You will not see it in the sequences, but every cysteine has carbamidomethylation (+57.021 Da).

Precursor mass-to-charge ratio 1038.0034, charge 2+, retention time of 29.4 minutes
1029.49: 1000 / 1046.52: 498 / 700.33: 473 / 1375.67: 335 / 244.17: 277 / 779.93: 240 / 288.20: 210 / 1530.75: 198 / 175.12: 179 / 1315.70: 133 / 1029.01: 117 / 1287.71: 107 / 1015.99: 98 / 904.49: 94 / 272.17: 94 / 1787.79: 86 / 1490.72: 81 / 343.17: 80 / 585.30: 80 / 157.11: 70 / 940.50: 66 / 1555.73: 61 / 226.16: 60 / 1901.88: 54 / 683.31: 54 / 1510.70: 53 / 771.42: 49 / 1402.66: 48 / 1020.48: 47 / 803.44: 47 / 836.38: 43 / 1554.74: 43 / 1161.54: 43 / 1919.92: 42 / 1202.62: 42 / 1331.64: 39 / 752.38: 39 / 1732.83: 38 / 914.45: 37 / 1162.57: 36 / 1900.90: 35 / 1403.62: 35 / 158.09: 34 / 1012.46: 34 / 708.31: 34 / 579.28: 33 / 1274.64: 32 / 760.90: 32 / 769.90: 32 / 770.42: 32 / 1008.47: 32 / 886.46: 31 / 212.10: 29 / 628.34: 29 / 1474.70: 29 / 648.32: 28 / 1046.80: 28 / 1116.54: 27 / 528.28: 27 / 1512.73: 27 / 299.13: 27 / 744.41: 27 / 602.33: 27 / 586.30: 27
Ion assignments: y1 +R 175.12, y2 +L 288.20, y6 744.41, y9 +STN 1046.52, y10 +D 1161.54, y11 +L 1274.64, y12 +T 1375.67, y13 +D 1490.72, y15 +LE 1732.83, b3 +RGE 343.17, b5 +LE 585.30, b6 +D 700.33, b8 +TL 914.45, b9 +D 1029.49, b13 1402.66, b16 +QQE 1787.79, b17 +L 1900.90, y1-H2O 157.11, y1-NH3 158.09, y4-NH3 528.28, y17-NH3 1901.88, b6-NH3 683.31, b9-NH3 1012.46, a8 886.46, prec-H2O(2+) 1029.01
Peptide call: RGELEDTLDSTNAQQELR [0.99]
Modified residues: none
Calculated monoisotopic mass: 2073.9927 Da
Error: -0.2 ppm
Explained intensity: 61%
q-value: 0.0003
Protein: Myosin-14 (MYH14, Q7Z406)
Protein positions: 1169-1186
Protein's organism: Homo sapiens
Neutral mass: 2073.992 Da
Peptide ends: one end was not made by the enzyme
Residues the ladder does not order: R1-E3, L4-E5, S10-N12, Q14-E16

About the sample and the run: Derived from Homo sapiens. Sample conditions: strain: HEK293T; material: cells; genotype: overexpression of GFP-USF2; treatment: GFP-Trap pull-down (bait GFP-USF2); extract: GFP-Trap eluate. Peptides were produced with trypsin as the protease. Data were collected with HCD fragmentation on Orbitrap Exploris 240.